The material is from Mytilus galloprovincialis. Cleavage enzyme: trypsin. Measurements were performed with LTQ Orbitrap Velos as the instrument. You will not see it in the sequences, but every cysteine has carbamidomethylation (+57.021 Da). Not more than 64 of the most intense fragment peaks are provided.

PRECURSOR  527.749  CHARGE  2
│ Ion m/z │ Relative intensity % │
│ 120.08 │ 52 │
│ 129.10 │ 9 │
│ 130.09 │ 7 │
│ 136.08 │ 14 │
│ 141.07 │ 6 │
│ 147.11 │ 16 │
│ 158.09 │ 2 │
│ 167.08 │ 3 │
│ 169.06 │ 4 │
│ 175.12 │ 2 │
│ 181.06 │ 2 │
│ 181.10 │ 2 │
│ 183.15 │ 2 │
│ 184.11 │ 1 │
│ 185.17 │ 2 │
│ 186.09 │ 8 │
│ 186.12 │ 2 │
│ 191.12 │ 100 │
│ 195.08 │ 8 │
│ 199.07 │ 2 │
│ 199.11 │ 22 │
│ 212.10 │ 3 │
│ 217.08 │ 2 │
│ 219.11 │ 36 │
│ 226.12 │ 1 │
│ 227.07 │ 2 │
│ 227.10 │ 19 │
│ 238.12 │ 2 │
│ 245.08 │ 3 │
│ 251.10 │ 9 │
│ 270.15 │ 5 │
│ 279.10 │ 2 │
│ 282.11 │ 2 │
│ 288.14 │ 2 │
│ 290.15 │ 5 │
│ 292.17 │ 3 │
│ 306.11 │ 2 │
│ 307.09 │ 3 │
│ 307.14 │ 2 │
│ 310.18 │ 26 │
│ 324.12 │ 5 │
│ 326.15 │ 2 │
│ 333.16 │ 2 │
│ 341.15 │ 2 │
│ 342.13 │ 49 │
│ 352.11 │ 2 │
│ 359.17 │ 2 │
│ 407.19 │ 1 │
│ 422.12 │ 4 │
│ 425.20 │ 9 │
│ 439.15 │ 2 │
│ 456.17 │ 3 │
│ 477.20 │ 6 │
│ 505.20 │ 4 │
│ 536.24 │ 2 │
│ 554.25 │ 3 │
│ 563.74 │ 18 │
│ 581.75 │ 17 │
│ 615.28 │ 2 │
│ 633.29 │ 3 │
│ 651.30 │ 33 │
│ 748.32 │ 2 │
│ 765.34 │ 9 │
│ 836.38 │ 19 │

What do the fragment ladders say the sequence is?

The precursor m/z of 527.749 at charge 2+ translates to a neutral mass of 1053.483 Da.

From the C-terminus, the y series, with water plus one proton (19.018) as its origin:
y1 147.11: +128.09 = K
y2 310.18: +163.07 = Y
y3 425.20: +115.02 = D
y4 554.25: +129.05 = E
y5 651.30: +97.05 = P
y6 765.34: +114.04 = N
y7 836.38: +71.04 = A
Beyond the last y ion, up to the whole peptide (MH+): 218.11 = a mass that would fit A + F

Reading from the N-terminal end, the b series starts at a proton (1.007):
b2 219.11: +218.10 = a mass that would fit A + F
b3 290.15: +71.04 = A

Sequence with mass gaps: [gap 218.10]ANPEDYK.

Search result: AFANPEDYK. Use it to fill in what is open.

- AF: calculated 218.106, observed 218.10
Total: 1053.477 Da calculated, 1053.483 Da from the precursor.

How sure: 0.99
Peak labels: {"imm F": 120.08, "y1-H2O": 129.10, "y1-NH3": 130.09, "imm Y": 136.08, "y1": 147.11, "int(AN-CO)": 158.09, "int(NP-CO)": 184.11, "int(AN)": 186.09, "a2": 191.12, "int(PE-CO)": 199.11, "int(NP)": 212.10, "int(ED-CO)": 217.08, "b2": 219.11, "int(ED-H2O)": 227.07, "int(PE)": 227.10, "int(ED)": 245.08, "int(DY-CO)": 251.10, "int(DY)": 279.10, "b3": 290.15, "y2-H2O": 292.17, "y2": 310.18, "int(PED-H2O)": 324.12, "y5++": 326.15, "int(FAN)": 333.16, "int(NPE)": 341.15, "int(PED)": 342.13, "y3-H2O": 407.19, "y3": 425.20, "int(NPED)": 456.17, "int(PEDY)": 505.20, "y4-H2O": 536.24, "y4": 554.25, "y5-H2O": 633.29, "y5": 651.30, "y6-NH3": 748.32, "y6": 765.34, "y7": 836.38}